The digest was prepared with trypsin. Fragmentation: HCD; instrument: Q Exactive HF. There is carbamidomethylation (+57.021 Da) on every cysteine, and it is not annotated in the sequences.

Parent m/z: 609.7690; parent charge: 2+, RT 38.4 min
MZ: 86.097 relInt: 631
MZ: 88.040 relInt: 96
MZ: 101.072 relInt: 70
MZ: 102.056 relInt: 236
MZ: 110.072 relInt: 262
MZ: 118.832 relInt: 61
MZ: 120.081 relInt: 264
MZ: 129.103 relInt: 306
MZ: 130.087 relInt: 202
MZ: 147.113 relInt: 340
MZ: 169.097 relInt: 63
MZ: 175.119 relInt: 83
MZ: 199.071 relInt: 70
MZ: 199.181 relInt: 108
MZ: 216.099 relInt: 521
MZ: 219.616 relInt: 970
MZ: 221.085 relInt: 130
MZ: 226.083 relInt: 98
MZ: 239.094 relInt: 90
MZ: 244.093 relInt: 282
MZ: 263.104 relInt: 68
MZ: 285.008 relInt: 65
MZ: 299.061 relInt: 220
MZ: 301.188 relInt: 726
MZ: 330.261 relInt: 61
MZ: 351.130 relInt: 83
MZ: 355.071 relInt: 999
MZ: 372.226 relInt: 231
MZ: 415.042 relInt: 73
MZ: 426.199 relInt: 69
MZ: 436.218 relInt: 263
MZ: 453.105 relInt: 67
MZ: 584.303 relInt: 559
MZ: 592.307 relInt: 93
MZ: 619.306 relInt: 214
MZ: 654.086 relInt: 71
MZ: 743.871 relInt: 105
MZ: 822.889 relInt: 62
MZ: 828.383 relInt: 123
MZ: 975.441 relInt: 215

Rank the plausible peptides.
NEFDEPDAPGK, probability 0.99

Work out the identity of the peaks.
imm(D) 88.040
imm(E) 102.056
imm(F) 120.081
y1-18 129.103
y1-17 130.087
y1 147.113
a2 216.099
b2-18 226.083
b2 244.093
y3 301.188
y4 372.226
y6 584.303
y8 828.383
y9 975.441

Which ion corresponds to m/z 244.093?
The ion b2 gives the peak at m/z 244.093; it corresponds to the first 2 residues (NE), charge 1+.

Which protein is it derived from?
Bent, isoform F (bt, D1YSG0), residues 5759 to 5769.